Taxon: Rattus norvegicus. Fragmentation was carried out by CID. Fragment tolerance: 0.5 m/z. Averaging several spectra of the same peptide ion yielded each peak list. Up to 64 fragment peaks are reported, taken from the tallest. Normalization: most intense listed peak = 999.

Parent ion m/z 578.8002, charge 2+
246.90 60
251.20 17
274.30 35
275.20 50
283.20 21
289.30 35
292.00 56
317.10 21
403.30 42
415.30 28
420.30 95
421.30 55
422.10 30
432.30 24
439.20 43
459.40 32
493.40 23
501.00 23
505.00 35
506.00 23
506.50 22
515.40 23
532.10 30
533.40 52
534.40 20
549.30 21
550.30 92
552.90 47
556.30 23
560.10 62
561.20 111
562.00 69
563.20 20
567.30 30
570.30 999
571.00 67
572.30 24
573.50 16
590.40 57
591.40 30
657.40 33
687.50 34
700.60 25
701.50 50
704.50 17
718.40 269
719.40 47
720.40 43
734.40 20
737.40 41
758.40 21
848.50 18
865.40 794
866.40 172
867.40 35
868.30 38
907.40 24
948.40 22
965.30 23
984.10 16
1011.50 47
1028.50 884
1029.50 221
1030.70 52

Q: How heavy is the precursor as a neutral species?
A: Multiplying (m/z − 1.00728) by 2 gives a neutral mass of 1155.586 Da.

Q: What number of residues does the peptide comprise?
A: The peptide is 9 residues long.

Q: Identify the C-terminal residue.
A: Arginine (R)

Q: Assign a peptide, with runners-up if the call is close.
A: KYFQGLMNR (99%)

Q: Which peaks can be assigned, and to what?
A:
289.30 → y(2)
420.30 → y(3)
533.40 → y(4)
590.40 → y(5)
718.40 → y(6)
865.40 → y(7)
1028.50 → y(8)
439.20 → b(3)
567.30 → b(4)
737.40 → b(6)
1011.50 → y(8)-17
274.30 → b(2)-18
275.20 → b(2)-17
549.30 → b(4)-18
550.30 → b(4)-17
534.40 → y(4) M+1
866.40 → y(7) M+1
1029.50 → y(8) M+1

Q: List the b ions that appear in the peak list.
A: b3, b4 and b6.

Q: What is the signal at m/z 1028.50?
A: That's y(8) at m/z 1028.50, in other words the last 8 residues (YFQGLMNR), charge 1+.

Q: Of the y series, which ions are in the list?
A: y2, y3, y4, y5, y6, y7 and y8.